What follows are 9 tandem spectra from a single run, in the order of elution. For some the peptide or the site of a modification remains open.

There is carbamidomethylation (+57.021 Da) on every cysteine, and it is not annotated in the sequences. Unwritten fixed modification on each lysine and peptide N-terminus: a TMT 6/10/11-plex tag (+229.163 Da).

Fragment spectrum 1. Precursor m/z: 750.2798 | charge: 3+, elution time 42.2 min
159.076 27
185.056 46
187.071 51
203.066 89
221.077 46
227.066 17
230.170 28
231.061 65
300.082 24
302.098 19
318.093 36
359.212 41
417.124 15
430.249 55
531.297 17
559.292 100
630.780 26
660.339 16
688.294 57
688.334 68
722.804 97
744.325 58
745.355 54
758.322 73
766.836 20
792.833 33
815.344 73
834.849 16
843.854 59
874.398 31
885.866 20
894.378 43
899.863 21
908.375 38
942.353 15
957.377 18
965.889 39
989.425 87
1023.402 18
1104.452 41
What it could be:
  EAEEGEDDRDS(ph)ANGEDDS: 0.99
Bonds covered: 11 of 17
Protein match: Heterogeneous nuclear ribonucleoproteins C1/C2 (HNRNPC, P07910)
Peak identities:
159.076	int(EG-CO)
187.071	int(EG)
203.066	y2-H2O
221.077	y2
230.170	cleaved tag
231.061	int(DD)
302.098	int(GED)
318.093	y3-H2O
359.212	b1
417.124	int(GEDD)
430.249	b2
531.297	a3
559.292	b3
630.780	b9++
660.339	a4
688.294	b10++
688.334	b4
722.804	b11-H3PO4++
745.355	b5
758.322	b12-H3PO4++
815.344	b13-H3PO4++
843.854	b14-H3PO4++
874.398	b6
908.375	b15-H3PO4++
965.889	b16-H3PO4++
989.425	b7
1023.402	b17-H3PO4++
1104.452	b8

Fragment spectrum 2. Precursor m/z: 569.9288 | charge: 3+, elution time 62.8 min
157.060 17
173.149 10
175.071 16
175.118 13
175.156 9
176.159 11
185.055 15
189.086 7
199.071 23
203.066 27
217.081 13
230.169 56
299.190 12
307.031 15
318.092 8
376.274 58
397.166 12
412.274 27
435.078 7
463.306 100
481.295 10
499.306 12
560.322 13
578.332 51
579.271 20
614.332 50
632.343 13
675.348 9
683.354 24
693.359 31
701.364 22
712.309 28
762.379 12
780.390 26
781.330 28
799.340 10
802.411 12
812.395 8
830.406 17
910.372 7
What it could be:
  S(ph)LSDSESDDSK: 0.99
Bonds covered: 8 of 10
Protein match: Chromobox protein homolog 3 (CBX3, Q13185)
Peak identities:
175.071	int(SD-CO)
185.055	int(SD-H2O)
189.086	int(SE-CO)
199.071	int(SE-H2O)
203.066	int(SD)
217.081	int(SE)
230.169	cleaved tag
318.092	int(SDD)
376.274	y1
397.166	b1
412.274	b2-H3PO4
463.306	y2
499.306	b3-H3PO4
560.322	y3-H2O
578.332	y3
579.271	b3-H2O
614.332	b4-H3PO4
675.348	y4-H2O
693.359	y4
701.364	b5-H3PO4
712.309	b4
762.379	y5-H2O
780.390	y5
781.330	b5-H2O
799.340	b5
830.406	b6-H3PO4
910.372	b6-H2O

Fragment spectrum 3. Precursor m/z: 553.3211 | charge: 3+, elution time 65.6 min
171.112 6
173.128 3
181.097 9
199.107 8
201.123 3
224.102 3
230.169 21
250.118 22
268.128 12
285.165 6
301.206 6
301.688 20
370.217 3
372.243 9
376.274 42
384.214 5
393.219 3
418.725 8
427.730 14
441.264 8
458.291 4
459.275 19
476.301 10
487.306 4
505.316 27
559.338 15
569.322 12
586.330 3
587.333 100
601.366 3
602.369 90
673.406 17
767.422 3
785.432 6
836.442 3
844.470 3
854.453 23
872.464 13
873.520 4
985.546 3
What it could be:
  AASQPTSLAPEK: 0.99
Bonds covered: 10 of 11
Protein match: Membrane-bound acylglycerophosphatidylinositol O-acyltransferase MBOAT7 (MBOAT7, Q96N66)
Peak identities:
171.112	int(PT-CO)
173.128	int(SL-CO)
181.097	int(PT-H2O)
199.107	int(PT)
201.123	int(SL)
230.169	cleaved tag
301.206	b1
301.688	y3++
372.243	b2
376.274	y1
441.264	b3-H2O
459.275	b3
487.306	y2-H2O
505.316	y2
559.338	a4
569.322	b4-H2O
587.333	b4
602.369	y3
673.406	y4
767.422	b6-H2O
785.432	b6
844.470	a7
854.453	b7-H2O
872.464	b7
873.520	y6
985.546	b8

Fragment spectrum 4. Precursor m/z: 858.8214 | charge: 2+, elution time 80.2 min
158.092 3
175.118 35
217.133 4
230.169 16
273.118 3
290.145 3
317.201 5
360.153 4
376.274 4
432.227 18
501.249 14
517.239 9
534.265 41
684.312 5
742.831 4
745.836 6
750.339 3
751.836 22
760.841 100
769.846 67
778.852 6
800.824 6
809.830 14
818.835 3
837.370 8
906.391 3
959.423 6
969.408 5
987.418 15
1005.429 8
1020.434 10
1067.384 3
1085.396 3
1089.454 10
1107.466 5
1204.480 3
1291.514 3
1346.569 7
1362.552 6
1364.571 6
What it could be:
  SDS(ph)GGS(ph)SSEPFDR: 0.95
Bonds covered: 7 of 12
Protein match: Protein PRRC2A (PRRC2A, P48634)
Peak identities:
158.092	y1-NH3
175.118	y1
230.169	cleaved tag
273.118	y2-NH3
290.145	y2
317.201	b1
360.153	int(PFD)
432.227	b2
501.249	b3-H3PO4
517.239	y4-NH3
534.265	y4
750.339	y6
809.830	precursor-H3PO4++
837.370	y7
906.391	y8-H3PO4
1020.434	y10-H3PO4
1085.396	b9-H3PO4

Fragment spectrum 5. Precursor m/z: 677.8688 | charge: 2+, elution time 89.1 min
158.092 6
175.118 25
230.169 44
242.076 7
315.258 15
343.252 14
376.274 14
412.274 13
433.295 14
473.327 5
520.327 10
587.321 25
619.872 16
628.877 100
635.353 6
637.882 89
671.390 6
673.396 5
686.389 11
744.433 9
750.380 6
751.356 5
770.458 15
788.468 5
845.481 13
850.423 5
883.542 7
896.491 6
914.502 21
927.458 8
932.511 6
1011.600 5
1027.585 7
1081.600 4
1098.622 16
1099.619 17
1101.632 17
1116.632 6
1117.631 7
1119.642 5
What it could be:
  LS(ph)TASVIQAR: 0.99
Bonds covered: 5 of 9
Protein match: Hypermethylated in cancer 2 protein (HIC2, Q96JB3)
Peak identities:
158.092	y1-NH3
175.118	y1
230.169	cleaved tag
315.258	a1
343.252	b1
412.274	b2-H3PO4
628.877	precursor-H3PO4++
671.390	b5-H3PO4
673.396	y6
744.433	y7
751.356	b5-H2O
770.458	b6-H3PO4
845.481	y8
850.423	b6-H2O
883.542	b7-H3PO4
914.502	y9-H3PO4
1011.600	b8-H3PO4

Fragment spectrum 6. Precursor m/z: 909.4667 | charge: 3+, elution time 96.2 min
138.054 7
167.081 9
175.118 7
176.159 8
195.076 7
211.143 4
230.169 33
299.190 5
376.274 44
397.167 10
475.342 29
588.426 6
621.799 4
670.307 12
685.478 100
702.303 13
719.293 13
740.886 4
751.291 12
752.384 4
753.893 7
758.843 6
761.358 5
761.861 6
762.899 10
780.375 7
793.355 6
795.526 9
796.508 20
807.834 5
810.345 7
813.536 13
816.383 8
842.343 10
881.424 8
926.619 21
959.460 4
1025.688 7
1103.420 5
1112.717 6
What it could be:
  S(ph)TSSAM(ox)SGSHQDLSVIQPIVK: 0.85
Bonds covered: 10 of 20
Protein match: Rab-3A-interacting protein (RAB3IP, Q96QF0)
Peak identities:
211.143	int(PI)
230.169	cleaved tag
376.274	y1
397.167	b1
475.342	y2
588.426	y3
685.478	y4
702.303	b12-H3PO4++
751.291	b12++
758.843	b13-H3PO4++
796.508	y5-NH3
807.834	b13++
813.536	y5
842.343	b14-H2O++
926.619	y6
1025.688	y7
1103.420	b9-H2O
1112.717	y8

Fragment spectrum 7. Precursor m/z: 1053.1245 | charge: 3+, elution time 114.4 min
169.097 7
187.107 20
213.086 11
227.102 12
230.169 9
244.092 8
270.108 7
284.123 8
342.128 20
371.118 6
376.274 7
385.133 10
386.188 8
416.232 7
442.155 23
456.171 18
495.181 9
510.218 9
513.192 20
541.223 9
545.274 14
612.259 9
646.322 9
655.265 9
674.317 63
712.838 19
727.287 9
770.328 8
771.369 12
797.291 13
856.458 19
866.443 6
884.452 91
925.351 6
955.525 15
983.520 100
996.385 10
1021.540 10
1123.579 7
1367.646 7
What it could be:
  GEEEPLVAS(ph)EDGAVDAPAPDEPEGGDGAAP: 0.90
Bonds covered: 8 of 29
Protein match: Leukosialin (SPN, P16150)
Peak identities:
169.097	y2-H2O
187.107	y2
213.086	int(PD)
227.102	int(EP)
230.169	cleaved tag
244.092	int(DGA)
284.123	int(DAP)
342.128	int(PDE)
416.232	b2
456.171	int(PEGGD)
510.218	int(PAPDE)
513.192	int(PEGGDG)
545.274	b3
646.322	a4
655.265	y8-H2O
674.317	b4
770.328	y9
771.369	b5
856.458	a6
866.443	b6-H2O
884.452	b6
955.525	a7
983.520	b7
996.385	y11-H2O
1123.579	b9-H3PO4
1367.646	b11-H3PO4

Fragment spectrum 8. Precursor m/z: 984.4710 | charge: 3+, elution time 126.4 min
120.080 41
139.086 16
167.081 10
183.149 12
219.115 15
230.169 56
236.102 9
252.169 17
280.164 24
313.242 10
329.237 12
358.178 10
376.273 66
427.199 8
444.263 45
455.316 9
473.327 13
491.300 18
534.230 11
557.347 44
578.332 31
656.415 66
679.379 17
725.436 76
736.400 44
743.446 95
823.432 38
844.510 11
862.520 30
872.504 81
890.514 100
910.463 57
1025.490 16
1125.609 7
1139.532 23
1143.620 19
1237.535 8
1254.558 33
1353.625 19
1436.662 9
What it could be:
  VDLVSFPSS(ph)PIM(ox)VDNDSSGTSDK: 0.75
  VDLVSFPS(ph)SPIM(ox)VDNDSSGTSDK: 0.20
Protein match: Trimethylguanosine synthase (TGS1, Q96RS0)
Peak identities, assuming the first:
120.080	F immonium
230.169	cleaved tag
329.237	b1
358.178	int(PIM(ox))
376.273	y1
444.263	b2
491.300	y2
557.347	b3
578.332	y3
656.415	b4
679.379	y4
725.436	b5-H2O
736.400	y5
743.446	b5
823.432	y6
862.520	a6
872.504	b6-H2O
890.514	b6
910.463	y7
1025.490	y8
1139.532	y9
1143.620	b9-H3PO4
1237.535	y10-NH3
1254.558	y10
1353.625	y11
1436.662	y12-CH4SO

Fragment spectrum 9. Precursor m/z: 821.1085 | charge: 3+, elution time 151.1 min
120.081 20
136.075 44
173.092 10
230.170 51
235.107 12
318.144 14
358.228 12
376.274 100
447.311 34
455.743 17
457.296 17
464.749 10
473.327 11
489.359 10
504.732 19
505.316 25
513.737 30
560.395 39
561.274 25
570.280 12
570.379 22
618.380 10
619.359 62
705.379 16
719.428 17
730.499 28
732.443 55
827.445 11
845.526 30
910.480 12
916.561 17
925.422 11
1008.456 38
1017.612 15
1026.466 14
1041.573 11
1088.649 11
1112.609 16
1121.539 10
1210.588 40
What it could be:
  TIS(ph)AQDTLAYATALLNEK: 0.80
  T(ph)ISAQDTLAYATALLNEK: 0.15
Protein match: Ubiquitin carboxyl-terminal hydrolase 24 (USP24, Q9UPU5)
Peak identities, assuming the first:
136.075	Y immonium
173.092	int(AT)
230.170	cleaved tag
235.107	int(AY)
376.274	y1
505.316	y2
619.359	y3
732.443	y4
827.445	b6-H3PO4
845.526	y5
916.561	y6
925.422	b6
1008.456	b7-H2O
1017.612	y7
1026.466	b7
1041.573	b8-H3PO4
1088.649	y8
1112.609	b9-H3PO4
1121.539	b8-H2O
1210.588	b9

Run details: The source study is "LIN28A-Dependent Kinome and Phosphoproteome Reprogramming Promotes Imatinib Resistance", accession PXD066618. Source species: Homo sapiens. Sample details: material: cells; medium: IMDM with GlutaMAX and 10% fetal bovine serum; extract: pSer/pThr phosphopeptides (Ti4+-IMAC). Enzyme: trypsin. Instrument used: Q Exactive Plus. Fragmentation used: HCD.